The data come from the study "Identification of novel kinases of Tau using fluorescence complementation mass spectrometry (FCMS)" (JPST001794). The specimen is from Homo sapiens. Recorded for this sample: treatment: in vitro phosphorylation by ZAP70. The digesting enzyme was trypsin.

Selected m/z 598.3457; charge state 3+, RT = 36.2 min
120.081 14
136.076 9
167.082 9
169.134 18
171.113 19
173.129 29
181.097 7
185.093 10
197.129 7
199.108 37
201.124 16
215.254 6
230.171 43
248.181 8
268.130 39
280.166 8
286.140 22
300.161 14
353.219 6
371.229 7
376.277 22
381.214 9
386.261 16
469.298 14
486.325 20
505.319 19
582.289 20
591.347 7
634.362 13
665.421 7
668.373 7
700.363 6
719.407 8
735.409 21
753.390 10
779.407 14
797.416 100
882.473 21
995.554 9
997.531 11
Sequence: QK(tmt)PVQTFTEEK(tmt) - almost certain
Modifications: a TMT 6/10/11-plex tag on K2 and a TMT 6/10/11-plex tag on K11 | Elemental formula: C75[13C]8H135N17[15N]2O24 | Theoretical neutral mass: 1792.0136 Da | Precursor error: +0.9 ppm | Cleavages seen: 6 of 10 | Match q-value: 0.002 | Protein match: Tropomodulin-3 (TMOD3, Q9NYL9) | Residues: 102-112 | Observed mass: 1792.015 Da | Residues the ladder does not order: Q1-K2, P3-T6
Peak annotations:
ion	m/z
immonium F	120.081
tag ion	230.171
y1	376.277
b2-NH3	469.298
b2	486.325
y2	505.319
y3	634.362
b4-NH3	665.421
y4	735.409
y5	882.473